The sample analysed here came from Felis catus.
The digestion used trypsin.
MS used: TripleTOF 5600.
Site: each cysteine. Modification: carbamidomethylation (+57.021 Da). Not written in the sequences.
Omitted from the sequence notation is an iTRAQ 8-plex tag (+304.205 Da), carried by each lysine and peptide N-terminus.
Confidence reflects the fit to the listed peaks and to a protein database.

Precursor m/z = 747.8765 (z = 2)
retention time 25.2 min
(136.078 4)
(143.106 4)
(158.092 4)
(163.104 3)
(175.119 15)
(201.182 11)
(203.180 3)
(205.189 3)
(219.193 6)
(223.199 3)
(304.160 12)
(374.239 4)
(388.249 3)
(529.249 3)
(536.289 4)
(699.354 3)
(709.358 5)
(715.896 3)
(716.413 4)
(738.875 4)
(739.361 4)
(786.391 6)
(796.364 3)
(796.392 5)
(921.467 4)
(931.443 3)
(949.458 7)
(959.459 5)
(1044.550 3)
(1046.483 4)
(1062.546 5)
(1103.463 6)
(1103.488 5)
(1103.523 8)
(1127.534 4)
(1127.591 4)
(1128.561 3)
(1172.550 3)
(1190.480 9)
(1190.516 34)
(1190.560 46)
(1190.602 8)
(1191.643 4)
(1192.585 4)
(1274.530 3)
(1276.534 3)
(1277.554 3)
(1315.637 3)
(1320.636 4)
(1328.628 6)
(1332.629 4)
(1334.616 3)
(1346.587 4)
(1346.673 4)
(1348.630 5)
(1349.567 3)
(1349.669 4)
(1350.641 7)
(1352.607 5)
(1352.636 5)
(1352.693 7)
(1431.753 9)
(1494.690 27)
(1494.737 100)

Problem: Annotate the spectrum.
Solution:
mz,ion
175.119,y1+ +R
304.160,y2+ +E
709.358,y5+ +YLE
796.392,y6+ +S
959.459,y7+ +Y
1046.483,y8+ +S
1103.488,y9+ +G
536.289,b3+ +SGS
699.354,b4+ +Y
786.391,b5+ +S
949.458,b6+ +Y
1062.546,b7+ +L
1320.636,b9+ +EE
158.092,y1-NH3+
931.443,b6-H2O+
1044.550,b7-H2O+
921.467,a6+
738.875,prec-H2O++
739.361,prec-NH3++
1494.737,prec+
136.078,imm(Y)

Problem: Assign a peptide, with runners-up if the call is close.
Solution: SGSYSYLEER
ID confidence: confident, 99%
Next best: none

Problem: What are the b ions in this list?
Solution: b3, b4, b5, b6, b7 and b9.